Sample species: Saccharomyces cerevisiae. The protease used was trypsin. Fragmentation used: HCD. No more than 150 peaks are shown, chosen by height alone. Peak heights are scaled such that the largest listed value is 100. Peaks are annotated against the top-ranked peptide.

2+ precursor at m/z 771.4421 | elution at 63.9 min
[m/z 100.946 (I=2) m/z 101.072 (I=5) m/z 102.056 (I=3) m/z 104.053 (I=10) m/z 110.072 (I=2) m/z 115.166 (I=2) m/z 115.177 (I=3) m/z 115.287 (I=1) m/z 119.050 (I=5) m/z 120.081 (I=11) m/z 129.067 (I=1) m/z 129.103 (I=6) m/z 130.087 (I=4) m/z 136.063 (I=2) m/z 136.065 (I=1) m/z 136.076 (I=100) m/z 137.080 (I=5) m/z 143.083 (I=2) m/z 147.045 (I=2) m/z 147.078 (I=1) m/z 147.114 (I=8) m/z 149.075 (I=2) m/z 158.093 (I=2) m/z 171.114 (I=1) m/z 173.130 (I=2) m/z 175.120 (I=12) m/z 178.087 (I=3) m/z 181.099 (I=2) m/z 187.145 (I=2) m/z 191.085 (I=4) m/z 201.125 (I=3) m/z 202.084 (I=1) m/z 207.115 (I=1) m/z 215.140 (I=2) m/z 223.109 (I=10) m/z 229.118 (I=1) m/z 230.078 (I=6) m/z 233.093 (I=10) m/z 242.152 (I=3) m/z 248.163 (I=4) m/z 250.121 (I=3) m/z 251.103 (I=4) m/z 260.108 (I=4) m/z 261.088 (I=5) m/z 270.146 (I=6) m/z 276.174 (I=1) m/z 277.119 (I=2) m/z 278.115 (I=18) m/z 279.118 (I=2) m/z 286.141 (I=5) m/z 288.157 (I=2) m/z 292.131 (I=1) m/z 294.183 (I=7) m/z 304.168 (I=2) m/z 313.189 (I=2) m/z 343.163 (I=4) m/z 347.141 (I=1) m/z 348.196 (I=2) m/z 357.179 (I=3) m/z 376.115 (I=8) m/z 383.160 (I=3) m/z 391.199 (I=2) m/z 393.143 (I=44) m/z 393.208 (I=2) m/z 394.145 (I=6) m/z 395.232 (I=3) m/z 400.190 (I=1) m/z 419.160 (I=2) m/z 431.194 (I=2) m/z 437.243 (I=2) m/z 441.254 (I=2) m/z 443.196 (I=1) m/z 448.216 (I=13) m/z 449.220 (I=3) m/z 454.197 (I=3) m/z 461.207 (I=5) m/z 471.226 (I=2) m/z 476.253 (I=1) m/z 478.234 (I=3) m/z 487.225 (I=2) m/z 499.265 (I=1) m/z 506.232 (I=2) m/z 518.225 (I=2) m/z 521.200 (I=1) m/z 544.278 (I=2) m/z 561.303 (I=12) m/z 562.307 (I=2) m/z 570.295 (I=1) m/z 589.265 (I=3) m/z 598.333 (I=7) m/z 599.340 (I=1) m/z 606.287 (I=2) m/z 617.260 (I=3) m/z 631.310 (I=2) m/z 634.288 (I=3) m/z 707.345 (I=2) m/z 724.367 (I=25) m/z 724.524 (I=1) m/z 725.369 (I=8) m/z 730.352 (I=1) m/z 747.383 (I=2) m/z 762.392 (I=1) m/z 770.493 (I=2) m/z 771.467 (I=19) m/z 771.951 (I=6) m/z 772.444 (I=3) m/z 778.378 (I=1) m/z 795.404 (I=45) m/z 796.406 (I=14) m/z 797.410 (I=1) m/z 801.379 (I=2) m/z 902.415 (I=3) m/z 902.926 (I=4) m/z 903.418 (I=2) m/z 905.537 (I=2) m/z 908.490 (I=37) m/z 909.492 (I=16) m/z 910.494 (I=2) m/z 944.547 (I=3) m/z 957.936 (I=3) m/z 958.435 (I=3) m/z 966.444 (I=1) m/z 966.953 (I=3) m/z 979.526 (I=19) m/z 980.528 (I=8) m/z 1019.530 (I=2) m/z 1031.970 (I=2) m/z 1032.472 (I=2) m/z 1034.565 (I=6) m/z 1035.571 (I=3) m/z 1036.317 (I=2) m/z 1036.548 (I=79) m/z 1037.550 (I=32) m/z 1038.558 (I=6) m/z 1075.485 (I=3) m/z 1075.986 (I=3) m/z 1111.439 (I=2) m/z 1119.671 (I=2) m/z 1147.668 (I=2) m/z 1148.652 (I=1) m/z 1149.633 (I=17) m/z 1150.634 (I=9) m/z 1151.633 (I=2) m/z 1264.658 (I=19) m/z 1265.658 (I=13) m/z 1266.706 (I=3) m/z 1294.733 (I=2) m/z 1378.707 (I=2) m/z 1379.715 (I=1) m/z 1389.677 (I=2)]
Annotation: 102.056 = imm E | 120.081 = imm F | 129.103 = y1-H2O | 130.087 = y1-NH3 | 147.114 = y1 | 248.163 = y2 | 348.196 = b6++ | 395.232 = y3 | 499.265 = b4 | 598.333 = b5 | 599.340 = b5 M+1 | 905.537 = b8 | 944.547 = y8 | 1034.565 = b9 | 1035.571 = b9 M+1 | 1147.668 = b10 | 1294.733 = b11
Shortlist:
1) RNDIVPPLEIFTK 0.90
Formula: C71H116N18O20
Mass error: +5.4 ppm
Explained intensity: 7%
Protein match: Ribonuclease P protein component, mitochondrial (RPM2, Q02773)
Protein positions: 215-227
Protein's organism: Saccharomyces cerevisiae
Residues whose order the peaks leave open: R1-I4, P7-L8
Likely co-fragmented peptide: YNDLGALAYLGSER/2 at m/z 771.39, with 175.120 = y1 | 278.115 = b2 | 391.199 = y3 | 393.143 = b3 | 448.216 = y4 | 561.303 = y5 | 634.288 = b6 | 724.367 = y6 | 795.404 = y7 | 908.490 = y8 | 979.526 = y9 | 1036.548 = y10 | 1149.633 = y11 | 1264.658 = y12 | 1378.707 = y13